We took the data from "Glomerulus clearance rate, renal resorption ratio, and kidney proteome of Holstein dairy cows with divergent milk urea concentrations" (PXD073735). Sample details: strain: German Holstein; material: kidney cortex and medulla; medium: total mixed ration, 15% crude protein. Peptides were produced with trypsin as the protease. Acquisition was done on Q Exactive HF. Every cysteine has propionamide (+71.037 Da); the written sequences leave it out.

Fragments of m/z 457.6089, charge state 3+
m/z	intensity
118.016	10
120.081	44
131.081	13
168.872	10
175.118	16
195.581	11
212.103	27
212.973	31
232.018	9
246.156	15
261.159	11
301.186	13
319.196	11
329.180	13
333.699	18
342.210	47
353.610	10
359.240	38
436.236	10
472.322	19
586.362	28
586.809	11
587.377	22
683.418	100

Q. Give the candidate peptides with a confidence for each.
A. ASGLLFVPNILAR
Confidence: near certain

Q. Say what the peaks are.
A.
- y(1), 175.118
- y(2), 246.156
- y(3), 359.240
- y(4), 472.322
- y(5), 586.362
- y(6), 683.418
- y(6)^2, 342.210
- b(4), 329.180
- y(6)-NH3^2, 333.699
- a(2), 131.081
- a(4), 301.186
- int. PN, 212.103
- int. LF, 261.159
- F immonium, 120.081

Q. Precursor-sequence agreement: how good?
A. The calculated value is m/z 457.6100, and the resulting error is -2.4 ppm.

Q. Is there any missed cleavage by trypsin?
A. No missed cleavages.